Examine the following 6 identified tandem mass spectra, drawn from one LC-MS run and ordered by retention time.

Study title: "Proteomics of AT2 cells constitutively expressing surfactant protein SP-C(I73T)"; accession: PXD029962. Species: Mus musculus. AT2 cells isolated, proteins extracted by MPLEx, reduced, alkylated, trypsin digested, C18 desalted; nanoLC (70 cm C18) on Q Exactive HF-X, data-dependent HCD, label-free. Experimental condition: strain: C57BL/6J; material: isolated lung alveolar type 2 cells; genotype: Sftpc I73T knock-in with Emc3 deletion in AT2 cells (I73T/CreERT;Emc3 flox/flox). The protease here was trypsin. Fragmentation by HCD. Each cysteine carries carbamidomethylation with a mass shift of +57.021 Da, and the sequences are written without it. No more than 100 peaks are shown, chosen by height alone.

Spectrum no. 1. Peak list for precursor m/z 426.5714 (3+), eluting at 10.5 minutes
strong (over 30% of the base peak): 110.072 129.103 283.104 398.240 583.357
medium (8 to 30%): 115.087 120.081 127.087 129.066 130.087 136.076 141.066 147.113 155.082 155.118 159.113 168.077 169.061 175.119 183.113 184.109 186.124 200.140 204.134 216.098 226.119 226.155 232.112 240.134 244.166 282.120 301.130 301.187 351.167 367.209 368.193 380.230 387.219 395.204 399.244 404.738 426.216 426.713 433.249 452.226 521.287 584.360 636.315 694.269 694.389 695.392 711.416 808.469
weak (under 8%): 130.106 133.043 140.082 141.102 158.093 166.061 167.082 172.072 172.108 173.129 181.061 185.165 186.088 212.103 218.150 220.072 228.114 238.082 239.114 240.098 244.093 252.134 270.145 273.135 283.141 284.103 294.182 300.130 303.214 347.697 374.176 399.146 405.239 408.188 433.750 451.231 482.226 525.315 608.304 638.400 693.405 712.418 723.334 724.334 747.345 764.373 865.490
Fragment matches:
* 398.240 = y(4)
* 129.103 = y(1)-18
* 583.357 = y(6)
* 283.104 = b(3)-17
* 452.226 = b(5)-18
* 694.389 = y(7)-17
* 282.120 = b(3)-18
* 127.087 = GP-28 internal
* 244.166 = y(2)
* 147.113 = y(1)
* 711.416 = y(7)
* 404.738 = y(8)^2
* 130.087 = y(1)-17
* 155.082 = GP internal
* 169.061 = b(2)-17
* 226.119 = PQ internal
* 301.187 = y(3)
* 399.244 = y(4) iso1
* 395.204 = b(4)-18
* 168.077 = b(2)-18
* 433.249 = y(9)^2
* 584.360 = y(6) iso1
* 226.155 = y(2)-18
* 695.392 = y(7)-17 iso1
* 186.124 = GK internal
* 380.230 = y(4)-18
* 808.469 = y(8)
* 283.141 = GPQ internal
* 405.239 = y(8)^2 iso1
* 158.093 = a(2)
* 712.418 = y(7) iso1
* 865.490 = y(9)
* 172.072 = GN internal
* 433.750 = y(9)^2 iso1
* 186.088 = b(2)
* 130.106 = y(1)-18 iso1
* 300.130 = b(3)
* 252.134 = PGP internal
* 347.697 = y(7)-17^2
Best candidate: QGNIGPQGKPGPK (99%)
Molecular formula: C55H92N18O17 | Error: +2.8 ppm | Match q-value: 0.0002 | Organism: Mus musculus

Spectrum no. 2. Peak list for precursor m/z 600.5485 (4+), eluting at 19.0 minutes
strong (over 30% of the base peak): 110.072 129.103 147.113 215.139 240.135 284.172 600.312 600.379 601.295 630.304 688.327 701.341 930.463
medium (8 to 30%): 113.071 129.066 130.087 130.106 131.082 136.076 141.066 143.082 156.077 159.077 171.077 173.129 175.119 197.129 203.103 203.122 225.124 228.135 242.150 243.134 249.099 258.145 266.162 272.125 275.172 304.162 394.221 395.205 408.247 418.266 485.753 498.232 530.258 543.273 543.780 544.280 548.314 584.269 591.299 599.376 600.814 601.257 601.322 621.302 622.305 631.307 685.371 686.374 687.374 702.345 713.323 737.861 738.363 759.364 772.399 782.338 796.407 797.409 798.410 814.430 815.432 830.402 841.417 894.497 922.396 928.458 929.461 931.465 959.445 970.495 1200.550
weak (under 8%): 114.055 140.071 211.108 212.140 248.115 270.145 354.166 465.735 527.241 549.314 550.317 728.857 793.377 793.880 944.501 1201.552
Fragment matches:
* 129.103 = y(1)-18
* 110.072 = H immonium
* 630.304 = y(5)
* 701.341 = y(6)
* 240.135 = b(3)-18
* 284.172 = y(2)
* 147.113 = y(1)
* 130.087 = y(1)-17
* 266.162 = y(2)-18
* 543.273 = y(4)
* 814.430 = y(7)
* 131.082 = a(2)
* 970.495 = b(9)
* 395.205 = y(3)-17
* 702.345 = y(6) iso1
* 130.106 = y(1)-18 iso1
* 631.307 = y(5) iso1
* 159.077 = b(2)
* 141.066 = b(2)-18
* 258.145 = b(3)
* 713.323 = PREDSQ internal
* 498.232 = PRED internal
* 394.221 = y(3)-18
* 544.280 = y(4) iso1
* 815.432 = y(7) iso1
* 797.409 = y(7)-18 iso1
* 796.407 = y(7)-18
* 793.880 = b(14)^2 iso1
* 793.377 = b(14)^2
Best candidate: GTVQTEEKPREDSQLASMQHK (99%)
Molecular formula: C98H163N31O37S | Error: +4.2 ppm | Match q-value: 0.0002 | Organism: Mus musculus

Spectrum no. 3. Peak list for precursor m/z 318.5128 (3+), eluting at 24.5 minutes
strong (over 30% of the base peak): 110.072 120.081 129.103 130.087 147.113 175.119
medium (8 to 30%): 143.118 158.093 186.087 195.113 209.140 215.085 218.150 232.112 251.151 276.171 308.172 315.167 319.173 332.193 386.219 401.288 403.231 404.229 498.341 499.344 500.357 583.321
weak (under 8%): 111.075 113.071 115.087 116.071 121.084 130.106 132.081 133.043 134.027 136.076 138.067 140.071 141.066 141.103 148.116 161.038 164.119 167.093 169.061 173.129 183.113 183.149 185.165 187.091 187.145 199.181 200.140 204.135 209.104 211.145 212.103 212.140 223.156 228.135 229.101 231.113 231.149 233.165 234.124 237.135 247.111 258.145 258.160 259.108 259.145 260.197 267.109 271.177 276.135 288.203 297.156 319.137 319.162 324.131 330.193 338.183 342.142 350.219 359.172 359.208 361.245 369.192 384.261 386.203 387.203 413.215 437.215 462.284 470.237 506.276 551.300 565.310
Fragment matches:
* 120.081 = F immonium
* 129.103 = y(1)-18
* 147.113 = y(1)
* 130.087 = y(1)-17
* 218.150 = y(2)
* 315.167 = y(3)-17
* 332.193 = y(3)
* 404.229 = b(3)
* 403.231 = y(4)
* 276.171 = b(2)
* 386.219 = b(3)-18
* 121.084 = F immonium iso1
* 259.145 = b(2)-17
* 387.203 = b(3)-17
* 258.160 = b(2)-18
* 200.140 = y(2)-18
* 551.300 = b(4)
* 148.116 = y(1) iso1
* 130.106 = y(1)-18 iso1
* 413.215 = y(7)^2
* 386.203 = y(4)-17
Best candidate: KFQFANAK (99%)
Molecular formula: C45H68N12O11 | Error: +3.7 ppm | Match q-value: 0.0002 | Organism: Mus musculus

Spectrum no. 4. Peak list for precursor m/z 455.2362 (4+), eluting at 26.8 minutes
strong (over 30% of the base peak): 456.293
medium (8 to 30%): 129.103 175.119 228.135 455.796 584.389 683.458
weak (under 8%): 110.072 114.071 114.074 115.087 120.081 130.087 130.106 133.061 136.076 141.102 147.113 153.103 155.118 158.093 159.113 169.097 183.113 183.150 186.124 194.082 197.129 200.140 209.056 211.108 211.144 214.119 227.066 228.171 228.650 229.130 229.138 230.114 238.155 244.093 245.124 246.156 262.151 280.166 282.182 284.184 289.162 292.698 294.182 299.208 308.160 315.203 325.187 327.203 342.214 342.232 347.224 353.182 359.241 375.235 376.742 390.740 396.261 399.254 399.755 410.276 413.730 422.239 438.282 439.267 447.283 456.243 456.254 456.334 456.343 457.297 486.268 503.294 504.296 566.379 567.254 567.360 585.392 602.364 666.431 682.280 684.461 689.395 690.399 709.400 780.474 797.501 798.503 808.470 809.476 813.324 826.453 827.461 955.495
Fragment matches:
* 175.119 = y(1)
* 110.072 = H immonium
* 689.395 = y(6)
* 262.151 = y(2)
* 503.294 = y(4)
* 375.235 = y(3)
* 158.093 = y(1)-17
* 136.076 = Y immonium
* 486.268 = y(4)-17
* 602.364 = y(5)
* 244.093 = b(2)
* 690.399 = y(6) iso1
* 826.453 = y(7)
* 227.066 = b(2)-17
* 504.296 = y(4) iso1
* 245.124 = y(2)-17
* 827.461 = y(7) iso1
* 413.730 = y(7)^2
* 955.495 = y(8)
Best candidate: DQVKTQYEHSVQISR (90%)
Molecular formula: C77H124N24O27 | Error: +4.9 ppm | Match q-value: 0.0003 | Organism: Mus musculus

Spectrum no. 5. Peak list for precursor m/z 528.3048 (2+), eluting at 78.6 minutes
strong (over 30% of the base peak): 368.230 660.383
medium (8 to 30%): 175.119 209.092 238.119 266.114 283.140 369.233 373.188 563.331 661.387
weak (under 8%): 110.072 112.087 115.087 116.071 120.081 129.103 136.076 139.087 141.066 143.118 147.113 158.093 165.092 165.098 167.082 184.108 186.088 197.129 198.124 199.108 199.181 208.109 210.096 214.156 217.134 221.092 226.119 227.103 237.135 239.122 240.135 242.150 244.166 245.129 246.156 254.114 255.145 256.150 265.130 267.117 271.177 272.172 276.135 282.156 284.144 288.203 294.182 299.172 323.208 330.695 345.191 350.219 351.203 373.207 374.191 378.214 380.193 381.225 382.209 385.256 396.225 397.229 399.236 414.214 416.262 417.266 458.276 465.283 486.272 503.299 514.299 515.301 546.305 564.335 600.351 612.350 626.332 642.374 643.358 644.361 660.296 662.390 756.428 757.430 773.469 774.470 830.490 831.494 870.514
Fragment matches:
* 660.383 = y(5)
* 368.230 = a(4)
* 661.387 = y(5) iso1
* 283.140 = b(3)
* 175.119 = y(1)
* 369.233 = a(4) iso1
* 266.114 = b(3)-17
* 396.225 = b(4)
* 643.358 = y(5)-17
* 255.145 = a(3)
* 265.130 = b(3)-18
* 158.093 = a(2)
* 245.129 = y(2)-17
* 773.469 = y(6)
* 378.214 = b(4)-18
* 399.236 = EIR internal
* 284.144 = b(3) iso1
* 644.361 = y(5)-17 iso1
* 330.695 = y(5)^2
* 486.272 = EIRS internal
* 381.225 = EIR-18 internal
* 662.390 = y(5) iso2
* 186.088 = b(2)
* 870.514 = y(7)
* 642.374 = y(5)-18
* 756.428 = y(6)-17
* 397.229 = b(4) iso1
* 774.470 = y(6) iso1
* 267.117 = b(3)-17 iso1
* 256.150 = a(3) iso1
* 112.087 = R-17 immonium
Best candidate: NAPLEIRSR (95%)
Molecular formula: C44H78N16O14 | Error: +6.3 ppm | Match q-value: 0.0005 | Organism: Mus musculus

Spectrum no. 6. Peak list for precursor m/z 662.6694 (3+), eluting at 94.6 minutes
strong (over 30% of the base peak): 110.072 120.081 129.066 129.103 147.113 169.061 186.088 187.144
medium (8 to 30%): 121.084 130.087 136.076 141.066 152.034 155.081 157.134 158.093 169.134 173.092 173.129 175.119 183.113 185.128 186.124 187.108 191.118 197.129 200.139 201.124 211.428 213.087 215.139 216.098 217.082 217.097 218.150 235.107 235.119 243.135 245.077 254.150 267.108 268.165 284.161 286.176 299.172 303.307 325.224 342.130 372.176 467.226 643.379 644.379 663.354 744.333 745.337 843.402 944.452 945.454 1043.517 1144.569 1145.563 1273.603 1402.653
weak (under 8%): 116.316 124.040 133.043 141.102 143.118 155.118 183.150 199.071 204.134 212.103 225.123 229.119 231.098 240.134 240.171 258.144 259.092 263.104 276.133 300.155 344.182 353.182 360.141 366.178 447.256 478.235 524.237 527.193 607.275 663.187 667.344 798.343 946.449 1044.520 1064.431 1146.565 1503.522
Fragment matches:
* 186.088 = b(2)
* 129.103 = y(1)-18
* 169.061 = b(2)-17
* 147.113 = y(1)
* 110.072 = H immonium
* 744.333 = y(6)
* 944.452 = y(8)
* 130.087 = y(1)-17
* 218.150 = y(2)
* 299.172 = b(3)
* 945.454 = y(8) iso1
* 201.124 = y(2)-17
* 268.165 = LAT-18 internal
* 200.139 = y(2)-18
* 1273.603 = y(11)
* 745.337 = y(6) iso1
* 1144.569 = y(10)
* 1145.563 = y(10) iso1
* 342.130 = EET-18 internal
* 158.093 = a(2)
* 467.226 = TVHE internal
* 372.176 = LEE internal
* 286.176 = LAT internal
* 1043.517 = y(9)
* 843.402 = y(7)
* 1402.653 = y(12)
* 478.235 = y(4)
* 366.178 = VHE internal
* 1146.565 = y(10) iso2
* 527.193 = HEME internal
* 360.141 = EET internal
* 1044.520 = y(9) iso1
* 344.182 = TLE internal
* 946.449 = y(8) iso2
* 607.275 = y(5)
* 353.182 = b(4)-17
Best candidate: GQLATLEETVTVHEMEAK (99%)
Molecular formula: C84H140N22O31S | Error: +4.4 ppm | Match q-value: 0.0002 | Organism: Mus musculus